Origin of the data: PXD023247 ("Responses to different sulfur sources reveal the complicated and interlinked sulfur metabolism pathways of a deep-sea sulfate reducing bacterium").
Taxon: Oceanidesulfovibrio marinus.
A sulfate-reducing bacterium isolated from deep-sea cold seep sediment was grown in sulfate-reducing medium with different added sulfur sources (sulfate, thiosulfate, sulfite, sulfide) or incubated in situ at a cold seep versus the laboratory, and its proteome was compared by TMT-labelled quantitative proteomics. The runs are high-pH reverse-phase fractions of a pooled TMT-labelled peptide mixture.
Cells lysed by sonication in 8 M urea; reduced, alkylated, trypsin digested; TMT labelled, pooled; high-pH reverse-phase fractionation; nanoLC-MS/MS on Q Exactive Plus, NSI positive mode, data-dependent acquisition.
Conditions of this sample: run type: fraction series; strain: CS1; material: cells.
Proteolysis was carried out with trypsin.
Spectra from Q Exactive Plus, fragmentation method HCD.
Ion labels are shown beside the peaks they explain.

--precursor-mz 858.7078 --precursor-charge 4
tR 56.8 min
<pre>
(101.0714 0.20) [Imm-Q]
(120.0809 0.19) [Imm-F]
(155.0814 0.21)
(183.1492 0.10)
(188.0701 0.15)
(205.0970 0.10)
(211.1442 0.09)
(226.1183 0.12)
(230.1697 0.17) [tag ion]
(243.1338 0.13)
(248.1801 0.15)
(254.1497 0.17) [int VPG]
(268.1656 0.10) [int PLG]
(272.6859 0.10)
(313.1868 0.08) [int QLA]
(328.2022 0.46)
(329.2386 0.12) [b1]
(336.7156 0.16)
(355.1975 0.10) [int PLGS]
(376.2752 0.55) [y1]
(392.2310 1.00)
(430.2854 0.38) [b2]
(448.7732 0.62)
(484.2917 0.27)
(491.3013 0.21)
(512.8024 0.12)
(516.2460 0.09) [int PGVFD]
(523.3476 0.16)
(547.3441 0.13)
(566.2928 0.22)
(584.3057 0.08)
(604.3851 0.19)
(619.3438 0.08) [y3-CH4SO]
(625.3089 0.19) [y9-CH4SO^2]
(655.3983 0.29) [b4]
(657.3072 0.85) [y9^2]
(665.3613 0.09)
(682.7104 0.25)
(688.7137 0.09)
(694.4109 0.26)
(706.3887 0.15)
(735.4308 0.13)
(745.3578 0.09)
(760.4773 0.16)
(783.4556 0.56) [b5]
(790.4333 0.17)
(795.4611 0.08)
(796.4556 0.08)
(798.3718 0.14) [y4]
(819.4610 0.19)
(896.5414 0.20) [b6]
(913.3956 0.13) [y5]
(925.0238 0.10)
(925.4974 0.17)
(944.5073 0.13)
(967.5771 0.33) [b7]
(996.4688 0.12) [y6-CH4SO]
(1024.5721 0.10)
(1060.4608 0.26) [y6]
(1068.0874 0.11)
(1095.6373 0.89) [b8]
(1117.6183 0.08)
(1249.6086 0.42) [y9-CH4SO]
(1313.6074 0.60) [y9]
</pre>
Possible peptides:
1. (tmt)-VTPQQLAQPLGSGATVLEVPGVFDDC(cam)M(ox)K(tmt) | 0.90
PTMs: a TMT 6/10/11-plex tag on the N-terminus, carbamidomethylation on C26, oxidation on M27 and a TMT 6/10/11-plex tag on K28; Monoisotopic mass: 3430.7882 Da; Precursor mass error: +4.0 ppm; Matched intensity: 50%; Taxon: Oceanidesulfovibrio marinus; Precursor neutral mass: 3430.802 Da